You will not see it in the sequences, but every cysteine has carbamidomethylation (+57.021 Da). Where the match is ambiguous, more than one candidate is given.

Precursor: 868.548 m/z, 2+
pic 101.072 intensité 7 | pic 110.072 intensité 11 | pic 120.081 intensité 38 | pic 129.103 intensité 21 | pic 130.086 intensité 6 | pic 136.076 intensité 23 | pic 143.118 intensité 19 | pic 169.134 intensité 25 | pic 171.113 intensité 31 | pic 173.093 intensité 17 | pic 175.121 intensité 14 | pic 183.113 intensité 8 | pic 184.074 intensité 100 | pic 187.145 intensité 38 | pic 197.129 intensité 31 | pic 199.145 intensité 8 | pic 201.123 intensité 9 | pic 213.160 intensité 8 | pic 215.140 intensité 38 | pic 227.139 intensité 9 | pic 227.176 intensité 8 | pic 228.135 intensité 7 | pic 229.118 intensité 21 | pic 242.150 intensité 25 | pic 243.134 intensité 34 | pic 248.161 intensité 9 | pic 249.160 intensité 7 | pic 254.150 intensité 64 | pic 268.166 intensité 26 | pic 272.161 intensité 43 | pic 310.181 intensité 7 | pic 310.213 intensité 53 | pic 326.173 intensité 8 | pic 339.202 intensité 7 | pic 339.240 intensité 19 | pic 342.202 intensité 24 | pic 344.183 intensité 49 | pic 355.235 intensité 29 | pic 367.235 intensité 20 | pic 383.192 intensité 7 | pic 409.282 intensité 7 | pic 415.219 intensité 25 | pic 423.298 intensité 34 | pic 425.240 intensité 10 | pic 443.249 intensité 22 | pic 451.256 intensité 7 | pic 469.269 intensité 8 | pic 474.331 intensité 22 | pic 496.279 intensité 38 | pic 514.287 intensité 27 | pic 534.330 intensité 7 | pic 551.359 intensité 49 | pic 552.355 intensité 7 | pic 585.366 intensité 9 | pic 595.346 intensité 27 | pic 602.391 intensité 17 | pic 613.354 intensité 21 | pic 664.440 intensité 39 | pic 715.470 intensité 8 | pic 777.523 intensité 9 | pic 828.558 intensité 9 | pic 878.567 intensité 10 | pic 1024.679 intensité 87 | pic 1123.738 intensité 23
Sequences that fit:
#1 VATLEVVPVLLQLLTK (confidence 0.99)
Monoisotopic mass: 1735.0859 Da
Matched intensity: 59%
Bond coverage: 10 of 15
Stretches of unproven order: V1-A2, L4-E5, P8-V9, T15-K16
Peak labels:
101.072 → immonium Q
129.103 → y1-H2O
130.086 → y1-NH3
143.118 → a2
171.113 → b2
248.161 → y2
254.150 → b3-H2O
272.161 → b3
310.213 → internal PVL
326.173 → internal TLE-H2O
342.202 → internal LEV
344.183 → internal TLE
355.235 → internal LLQ
367.235 → b4-H2O
409.282 → internal VPVL
415.219 → internal ATLE
423.298 → internal PVLL
425.240 → internal EVVP
443.249 → internal TLEV
474.331 → y4
496.279 → b5-H2O
514.287 → b5
551.359 → internal PVLLQ
585.366 → y5-NH3
595.346 → b6-H2O
602.391 → y5
613.354 → b6
664.440 → internal PVLLQL
715.470 → y6
828.558 → y7
1024.679 → y9
1123.738 → y10

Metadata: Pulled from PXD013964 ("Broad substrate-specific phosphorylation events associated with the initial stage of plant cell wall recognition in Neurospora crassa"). The sample under study is from Neurospora crassa. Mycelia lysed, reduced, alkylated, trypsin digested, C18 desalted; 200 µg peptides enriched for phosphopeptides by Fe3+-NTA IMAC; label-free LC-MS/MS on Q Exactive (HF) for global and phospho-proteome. Experimental condition: strain: FGSC 2489; genotype: wild type; medium: Vogel's salts, pre-grown on 2% sucrose; treatment: D-xylose; dose: 2 mM; time: 2 minute. The enzyme used for digestion was trypsin.